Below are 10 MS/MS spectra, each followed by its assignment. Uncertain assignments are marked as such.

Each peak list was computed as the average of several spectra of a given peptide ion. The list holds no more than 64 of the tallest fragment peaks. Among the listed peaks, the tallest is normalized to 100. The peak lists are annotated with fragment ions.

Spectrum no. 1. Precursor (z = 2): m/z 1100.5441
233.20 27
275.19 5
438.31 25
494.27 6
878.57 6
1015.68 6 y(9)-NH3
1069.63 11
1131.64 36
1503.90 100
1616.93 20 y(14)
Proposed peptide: GESFYNPYIPQVLEELSSK (prob. 60%)

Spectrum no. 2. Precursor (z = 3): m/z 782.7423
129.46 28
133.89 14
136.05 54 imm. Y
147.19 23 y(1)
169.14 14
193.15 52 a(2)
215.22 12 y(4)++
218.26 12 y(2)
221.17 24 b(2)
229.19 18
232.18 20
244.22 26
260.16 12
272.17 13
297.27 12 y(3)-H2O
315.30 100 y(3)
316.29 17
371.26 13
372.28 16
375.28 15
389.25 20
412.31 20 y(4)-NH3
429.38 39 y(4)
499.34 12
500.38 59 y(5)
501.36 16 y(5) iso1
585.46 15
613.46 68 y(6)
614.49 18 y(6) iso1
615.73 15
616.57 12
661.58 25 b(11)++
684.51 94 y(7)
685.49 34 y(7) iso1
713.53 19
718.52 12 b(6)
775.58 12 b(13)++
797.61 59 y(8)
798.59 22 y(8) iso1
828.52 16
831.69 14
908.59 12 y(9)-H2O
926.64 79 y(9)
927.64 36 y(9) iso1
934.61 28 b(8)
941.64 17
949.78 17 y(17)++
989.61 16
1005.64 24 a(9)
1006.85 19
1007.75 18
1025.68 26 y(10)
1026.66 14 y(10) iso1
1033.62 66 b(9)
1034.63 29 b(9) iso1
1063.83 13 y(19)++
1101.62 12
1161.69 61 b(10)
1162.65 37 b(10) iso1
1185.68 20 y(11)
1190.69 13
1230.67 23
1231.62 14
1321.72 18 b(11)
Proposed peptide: GYLDIRDTVQC[+57.0215]VELAIANPAK (prob. 99%)

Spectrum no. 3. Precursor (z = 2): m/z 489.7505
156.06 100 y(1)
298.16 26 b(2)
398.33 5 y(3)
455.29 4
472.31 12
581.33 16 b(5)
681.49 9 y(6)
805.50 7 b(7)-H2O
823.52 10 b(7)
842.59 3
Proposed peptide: HC[+57.0215]ALVNKH (prob. 90%)

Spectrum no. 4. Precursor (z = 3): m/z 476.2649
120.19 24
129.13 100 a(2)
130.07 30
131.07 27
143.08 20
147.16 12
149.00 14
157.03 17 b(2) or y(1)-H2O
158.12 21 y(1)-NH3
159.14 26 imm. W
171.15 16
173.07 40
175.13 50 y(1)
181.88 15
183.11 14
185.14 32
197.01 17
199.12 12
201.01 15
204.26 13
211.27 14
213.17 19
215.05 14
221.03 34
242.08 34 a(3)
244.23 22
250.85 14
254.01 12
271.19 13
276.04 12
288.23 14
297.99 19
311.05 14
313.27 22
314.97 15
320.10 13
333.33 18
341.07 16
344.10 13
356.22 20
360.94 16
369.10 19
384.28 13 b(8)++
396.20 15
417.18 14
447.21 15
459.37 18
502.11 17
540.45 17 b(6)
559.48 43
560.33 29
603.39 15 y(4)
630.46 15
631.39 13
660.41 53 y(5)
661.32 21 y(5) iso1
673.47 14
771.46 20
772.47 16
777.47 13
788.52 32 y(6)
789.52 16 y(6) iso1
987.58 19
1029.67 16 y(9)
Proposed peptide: GVLQAAVQGELWR (prob. 99%)

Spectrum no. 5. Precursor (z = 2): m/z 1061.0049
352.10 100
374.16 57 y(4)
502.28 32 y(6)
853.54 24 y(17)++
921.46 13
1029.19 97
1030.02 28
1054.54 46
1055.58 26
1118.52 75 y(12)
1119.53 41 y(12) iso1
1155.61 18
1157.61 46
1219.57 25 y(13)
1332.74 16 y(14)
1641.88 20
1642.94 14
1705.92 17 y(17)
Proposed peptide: GGPGM[+15.9949]PEM[+15.9949]LTPTSAIM[+15.9949]GAGLGK (prob. 90%)

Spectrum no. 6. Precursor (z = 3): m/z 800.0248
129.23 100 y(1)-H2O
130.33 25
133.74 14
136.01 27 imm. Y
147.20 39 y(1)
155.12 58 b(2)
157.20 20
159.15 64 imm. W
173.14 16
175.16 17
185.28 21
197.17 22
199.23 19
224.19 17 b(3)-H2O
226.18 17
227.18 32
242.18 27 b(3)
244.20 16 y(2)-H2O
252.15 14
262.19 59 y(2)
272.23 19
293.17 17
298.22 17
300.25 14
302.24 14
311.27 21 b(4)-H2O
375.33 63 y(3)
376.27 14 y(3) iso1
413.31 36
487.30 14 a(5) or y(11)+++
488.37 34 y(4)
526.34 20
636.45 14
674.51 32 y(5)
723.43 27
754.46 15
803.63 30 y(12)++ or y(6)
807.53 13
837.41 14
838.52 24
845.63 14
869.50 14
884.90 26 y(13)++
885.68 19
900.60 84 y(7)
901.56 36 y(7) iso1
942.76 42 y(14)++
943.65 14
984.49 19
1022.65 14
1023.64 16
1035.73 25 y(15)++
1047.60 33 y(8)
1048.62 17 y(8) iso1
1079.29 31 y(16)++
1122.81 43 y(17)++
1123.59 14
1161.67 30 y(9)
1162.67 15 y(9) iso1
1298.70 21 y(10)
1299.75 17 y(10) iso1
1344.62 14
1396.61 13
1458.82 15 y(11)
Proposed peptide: GPSSWDYFC[+57.0215]HNFPEWILDK (prob. 99%)

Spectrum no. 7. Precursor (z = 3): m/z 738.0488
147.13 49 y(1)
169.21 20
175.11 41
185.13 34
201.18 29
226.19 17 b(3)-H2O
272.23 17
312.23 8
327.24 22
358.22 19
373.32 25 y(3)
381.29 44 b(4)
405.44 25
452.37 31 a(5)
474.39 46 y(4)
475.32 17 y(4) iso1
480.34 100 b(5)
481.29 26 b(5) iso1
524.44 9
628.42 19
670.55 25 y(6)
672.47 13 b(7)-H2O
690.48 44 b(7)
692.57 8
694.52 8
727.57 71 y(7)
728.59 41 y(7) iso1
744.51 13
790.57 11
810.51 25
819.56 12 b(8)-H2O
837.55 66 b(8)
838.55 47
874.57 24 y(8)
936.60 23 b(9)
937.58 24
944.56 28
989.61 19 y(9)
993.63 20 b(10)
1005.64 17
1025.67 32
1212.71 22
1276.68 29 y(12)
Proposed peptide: GSVHVPLFVGDDDM[+15.9949]GPVTLLK (prob. 99%)

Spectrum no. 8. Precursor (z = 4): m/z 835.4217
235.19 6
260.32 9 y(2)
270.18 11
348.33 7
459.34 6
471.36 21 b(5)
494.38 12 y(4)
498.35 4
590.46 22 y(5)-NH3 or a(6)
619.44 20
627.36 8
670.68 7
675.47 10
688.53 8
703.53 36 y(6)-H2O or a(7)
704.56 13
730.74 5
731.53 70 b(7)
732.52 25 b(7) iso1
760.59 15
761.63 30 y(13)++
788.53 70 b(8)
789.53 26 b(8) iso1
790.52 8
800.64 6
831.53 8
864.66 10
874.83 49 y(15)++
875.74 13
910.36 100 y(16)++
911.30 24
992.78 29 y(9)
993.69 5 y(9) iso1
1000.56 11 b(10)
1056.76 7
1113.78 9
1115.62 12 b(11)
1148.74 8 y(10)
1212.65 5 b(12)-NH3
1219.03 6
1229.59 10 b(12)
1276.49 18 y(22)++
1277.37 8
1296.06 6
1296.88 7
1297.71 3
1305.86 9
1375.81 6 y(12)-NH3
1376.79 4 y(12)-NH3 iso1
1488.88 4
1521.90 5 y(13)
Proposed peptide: GRDAAFLGPDDNQYAILEEDRTGLNLFSLK (prob. 90%)

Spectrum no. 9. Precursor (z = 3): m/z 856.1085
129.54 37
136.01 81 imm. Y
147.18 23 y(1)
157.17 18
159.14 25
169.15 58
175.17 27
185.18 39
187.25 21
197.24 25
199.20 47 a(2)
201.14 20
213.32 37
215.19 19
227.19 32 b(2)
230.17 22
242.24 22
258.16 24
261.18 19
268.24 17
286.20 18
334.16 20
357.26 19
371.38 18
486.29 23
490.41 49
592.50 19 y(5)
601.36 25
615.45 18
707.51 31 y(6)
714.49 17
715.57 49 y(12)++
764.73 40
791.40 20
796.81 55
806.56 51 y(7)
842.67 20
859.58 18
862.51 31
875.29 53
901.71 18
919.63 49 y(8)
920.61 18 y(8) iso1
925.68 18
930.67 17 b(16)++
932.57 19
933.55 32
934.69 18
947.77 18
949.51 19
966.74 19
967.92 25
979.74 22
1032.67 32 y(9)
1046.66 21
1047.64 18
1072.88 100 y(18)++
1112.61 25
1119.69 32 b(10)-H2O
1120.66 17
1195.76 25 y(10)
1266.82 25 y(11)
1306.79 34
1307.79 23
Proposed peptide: IIPVPC[+57.0215]LDDNYAYLIVDESTKK (prob. 99%)

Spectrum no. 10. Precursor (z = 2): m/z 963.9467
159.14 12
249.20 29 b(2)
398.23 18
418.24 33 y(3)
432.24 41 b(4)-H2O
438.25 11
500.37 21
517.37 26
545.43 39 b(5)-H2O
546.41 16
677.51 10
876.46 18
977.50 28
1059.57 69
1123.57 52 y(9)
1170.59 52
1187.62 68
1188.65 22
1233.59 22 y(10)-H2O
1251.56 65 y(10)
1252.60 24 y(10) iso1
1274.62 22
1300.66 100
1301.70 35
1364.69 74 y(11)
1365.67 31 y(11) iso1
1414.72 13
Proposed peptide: FTNSLLQM[+15.9949]TDLNDDQR (prob. 90%)

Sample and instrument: The sample was obtained from Zea mays. Fragmentation = HCD. Fragment m/z values are accurate only to about 0.5.